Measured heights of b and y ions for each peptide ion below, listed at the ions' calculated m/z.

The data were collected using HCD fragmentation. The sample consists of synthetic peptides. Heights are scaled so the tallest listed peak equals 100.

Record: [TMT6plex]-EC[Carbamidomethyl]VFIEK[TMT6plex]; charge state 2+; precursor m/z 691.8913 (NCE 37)
mass_to_charge=359.2128, rel_int=78, ann=b1
mass_to_charge=376.2757, rel_int=100, ann=y1
mass_to_charge=505.3183, rel_int=76, ann=y2
mass_to_charge=519.2435, rel_int=94, ann=b2
mass_to_charge=618.3119, rel_int=70, ann=b3
mass_to_charge=618.4024, rel_int=47, ann=y3
mass_to_charge=765.3802, rel_int=65, ann=b4
mass_to_charge=864.5392, rel_int=23, ann=y5
mass_to_charge=878.4644, rel_int=48, ann=b5
mass_to_charge=1007.5070, rel_int=35, ann=b6
mass_to_charge=1024.5698, rel_int=36, ann=y6

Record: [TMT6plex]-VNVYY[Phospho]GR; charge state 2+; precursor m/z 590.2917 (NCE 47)
mass_to_charge=175.1190, rel_int=62, ann=y1
mass_to_charge=232.1404, rel_int=22, ann=y2
mass_to_charge=329.2386, rel_int=39, ann=b1
mass_to_charge=443.2816, rel_int=100, ann=b2
mass_to_charge=475.1701, rel_int=14, ann=y3
mass_to_charge=542.3500, rel_int=51, ann=b3
mass_to_charge=638.2334, rel_int=11, ann=y4
mass_to_charge=705.4133, rel_int=13, ann=b4
mass_to_charge=737.3018, rel_int=7, ann=y5
mass_to_charge=851.3447, rel_int=7, ann=y6

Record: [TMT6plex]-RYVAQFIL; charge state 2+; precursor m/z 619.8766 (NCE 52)
mass_to_charge=132.1019, rel_int=14, ann=y1
mass_to_charge=245.1860, rel_int=8, ann=y2
mass_to_charge=360.2237, rel_int=30, ann=b4++
mass_to_charge=386.2713, rel_int=100, ann=b1
mass_to_charge=424.2530, rel_int=34, ann=b5++
mass_to_charge=549.3347, rel_int=32, ann=b2
mass_to_charge=648.4031, rel_int=54, ann=b3
mass_to_charge=719.4402, rel_int=88, ann=b4
mass_to_charge=847.4988, rel_int=28, ann=b5

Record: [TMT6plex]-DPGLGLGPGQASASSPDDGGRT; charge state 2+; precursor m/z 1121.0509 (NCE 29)
mass_to_charge=333.1881, rel_int=1, ann=y3
mass_to_charge=345.1971, rel_int=94, ann=b1
mass_to_charge=390.2096, rel_int=100, ann=y4
mass_to_charge=442.2499, rel_int=1, ann=b2
mass_to_charge=499.2714, rel_int=4, ann=b3
mass_to_charge=505.2365, rel_int=45, ann=y5
mass_to_charge=612.3555, rel_int=13, ann=b4
mass_to_charge=620.2634, rel_int=1, ann=y6
mass_to_charge=669.3769, rel_int=8, ann=b5
mass_to_charge=717.3162, rel_int=8, ann=y7
mass_to_charge=730.3240, rel_int=1, ann=y16++
mass_to_charge=782.4610, rel_int=15, ann=b6
mass_to_charge=804.3483, rel_int=4, ann=y8
mass_to_charge=839.4824, rel_int=10, ann=b7
mass_to_charge=891.3802, rel_int=4, ann=y9
mass_to_charge=948.9559, rel_int=21, ann=y21++
mass_to_charge=962.4174, rel_int=3, ann=y10
mass_to_charge=993.5566, rel_int=1, ann=b9
mass_to_charge=1049.4495, rel_int=4, ann=y11
mass_to_charge=1061.5217, rel_int=6, ann=b21++
mass_to_charge=1192.6523, rel_int=3, ann=b11
mass_to_charge=1279.6843, rel_int=2, ann=b12
mass_to_charge=1350.7214, rel_int=2, ann=b13
mass_to_charge=1402.6194, rel_int=5, ann=y15
mass_to_charge=1437.7535, rel_int=2, ann=b14
mass_to_charge=1459.6407, rel_int=7, ann=y16
mass_to_charge=1524.7855, rel_int=2, ann=b15
mass_to_charge=1572.7249, rel_int=1, ann=y17
mass_to_charge=1629.7463, rel_int=4, ann=y18
mass_to_charge=1736.8652, rel_int=6, ann=b17
mass_to_charge=1851.8922, rel_int=10, ann=b18
mass_to_charge=1896.9047, rel_int=12, ann=y21

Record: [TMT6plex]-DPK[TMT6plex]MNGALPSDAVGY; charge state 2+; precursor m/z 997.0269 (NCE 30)
mass_to_charge=182.0812, rel_int=3, ann=y1
mass_to_charge=239.1026, rel_int=4, ann=y2
mass_to_charge=338.1711, rel_int=2, ann=y3
mass_to_charge=345.1971, rel_int=42, ann=b1
mass_to_charge=586.8286, rel_int=44, ann=b7++
mass_to_charge=643.3705, rel_int=84, ann=b8++
mass_to_charge=691.8970, rel_int=3, ann=b9++
mass_to_charge=708.3199, rel_int=15, ann=y7
mass_to_charge=735.4130, rel_int=7, ann=b10++
mass_to_charge=792.9265, rel_int=100, ann=b11++
mass_to_charge=799.5078, rel_int=2, ann=b3
mass_to_charge=821.4039, rel_int=3, ann=y8
mass_to_charge=828.4450, rel_int=67, ann=b12++
mass_to_charge=877.9792, rel_int=32, ann=b13++
mass_to_charge=906.4899, rel_int=10, ann=b14++
mass_to_charge=930.5483, rel_int=2, ann=b4
mass_to_charge=1044.5912, rel_int=2, ann=b5
mass_to_charge=1101.6127, rel_int=2, ann=b6
mass_to_charge=1172.6498, rel_int=11, ann=b7
mass_to_charge=1285.7339, rel_int=15, ann=b8
mass_to_charge=1648.8566, rel_int=1, ann=y14

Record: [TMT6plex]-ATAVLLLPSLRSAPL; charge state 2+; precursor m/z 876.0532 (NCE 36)
mass_to_charge=229.1547, rel_int=38, ann=y2
mass_to_charge=301.2073, rel_int=56, ann=b1
mass_to_charge=402.2550, rel_int=49, ann=b2
mass_to_charge=473.2921, rel_int=84, ann=b3
mass_to_charge=572.3605, rel_int=92, ann=b4
mass_to_charge=682.9450, rel_int=23, ann=b11++
mass_to_charge=685.4446, rel_int=100, ann=b5
mass_to_charge=726.4610, rel_int=9, ann=b12++
mass_to_charge=761.9796, rel_int=18, ann=b13++
mass_to_charge=798.5287, rel_int=92, ann=b6
mass_to_charge=840.4938, rel_int=72, ann=y8
mass_to_charge=911.6127, rel_int=62, ann=b7
mass_to_charge=953.5778, rel_int=47, ann=y9
mass_to_charge=1066.6619, rel_int=46, ann=y10
mass_to_charge=1179.7460, rel_int=51, ann=y11
mass_to_charge=1278.8143, rel_int=27, ann=y12
mass_to_charge=1349.8514, rel_int=21, ann=y13
mass_to_charge=1450.8992, rel_int=37, ann=y14
mass_to_charge=1451.9147, rel_int=25, ann=b12
mass_to_charge=1522.9518, rel_int=17, ann=b13

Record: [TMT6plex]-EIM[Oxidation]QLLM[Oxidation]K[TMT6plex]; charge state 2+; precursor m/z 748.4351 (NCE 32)
mass_to_charge=359.2128, rel_int=100, ann=b1
mass_to_charge=376.2757, rel_int=72, ann=y1
mass_to_charge=472.2969, rel_int=70, ann=b2
mass_to_charge=512.7903, rel_int=2, ann=y6++
mass_to_charge=523.3112, rel_int=30, ann=y2
mass_to_charge=569.3323, rel_int=1, ann=y7++
mass_to_charge=619.3323, rel_int=22, ann=b3
mass_to_charge=636.3952, rel_int=32, ann=y3
mass_to_charge=747.3909, rel_int=26, ann=b4
mass_to_charge=749.4792, rel_int=17, ann=y4
mass_to_charge=860.4749, rel_int=39, ann=b5
mass_to_charge=877.5378, rel_int=17, ann=y5
mass_to_charge=973.5590, rel_int=28, ann=b6
mass_to_charge=1024.5732, rel_int=14, ann=y6
mass_to_charge=1120.5944, rel_int=8, ann=b7
mass_to_charge=1137.6573, rel_int=12, ann=y7